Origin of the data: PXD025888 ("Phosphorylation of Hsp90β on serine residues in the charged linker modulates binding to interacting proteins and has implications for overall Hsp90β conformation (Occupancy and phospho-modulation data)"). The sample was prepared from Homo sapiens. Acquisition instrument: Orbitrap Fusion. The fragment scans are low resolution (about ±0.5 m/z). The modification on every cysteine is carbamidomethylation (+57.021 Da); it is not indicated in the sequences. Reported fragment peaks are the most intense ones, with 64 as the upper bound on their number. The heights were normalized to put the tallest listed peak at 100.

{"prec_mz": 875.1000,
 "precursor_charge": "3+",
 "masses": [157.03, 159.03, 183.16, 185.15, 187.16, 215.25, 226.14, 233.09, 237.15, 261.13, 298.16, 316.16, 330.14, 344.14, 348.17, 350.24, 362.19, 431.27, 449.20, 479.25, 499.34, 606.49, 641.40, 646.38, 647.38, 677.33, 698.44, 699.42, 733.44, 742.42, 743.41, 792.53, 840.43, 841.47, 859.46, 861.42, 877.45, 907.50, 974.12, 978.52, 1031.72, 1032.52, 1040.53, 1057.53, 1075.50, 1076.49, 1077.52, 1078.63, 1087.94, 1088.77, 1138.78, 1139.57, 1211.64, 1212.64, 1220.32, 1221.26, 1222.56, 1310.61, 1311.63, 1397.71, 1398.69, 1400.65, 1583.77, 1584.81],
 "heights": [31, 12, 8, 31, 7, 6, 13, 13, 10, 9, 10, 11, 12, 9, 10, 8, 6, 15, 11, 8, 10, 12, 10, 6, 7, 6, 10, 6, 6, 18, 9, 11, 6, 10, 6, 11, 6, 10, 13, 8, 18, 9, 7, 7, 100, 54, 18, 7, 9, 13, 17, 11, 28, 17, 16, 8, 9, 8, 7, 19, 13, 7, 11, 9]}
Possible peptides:
1) SPYTLDSLYWSVK[Label:13C(6)15N(2)]PASSSFGSEAK[Label:13C(6)15N(2)]	almost certain, 99%
Mods: a heavy SILAC label on K13 and a heavy SILAC label on K24
Monoisotopic mass: 2622.2824 Da
Backbone bonds with an ion: 17 of 23
Species: Homo sapiens
Assigned peaks:
- 157.03: a(2)
- 159.03: immonium W
- 185.15: b(2)
- 226.14: y(2)
- 330.14: b(3)-H2O
- 348.17: b(3)
- 431.27: b(4)-H2O
- 449.20: b(4)
- 499.34: y(5)
- 606.49: y(12)++
- 646.38: y(6)
- 677.33: b(6)
- 733.44: y(7)
- 792.53: y(15)++
- 877.45: b(8)
- 907.50: y(9)
- 974.12: y(18)++
- 978.52: y(10)
- 1031.72: y(19)++
- 1040.53: b(9)
- 1057.53: y(11)-H2O
- 1075.50: y(11)
- 1076.49: y(11) isotope
- 1087.94: y(20)++
- 1138.78: y(21)++
- 1211.64: y(12)
- 1212.64: y(12) isotope
- 1220.32: y(22)++
- 1310.61: y(13)
- 1311.63: y(13) isotope
- 1397.71: y(14)
- 1398.69: y(14) isotope
- 1583.77: y(15)
- 1584.81: y(15) isotope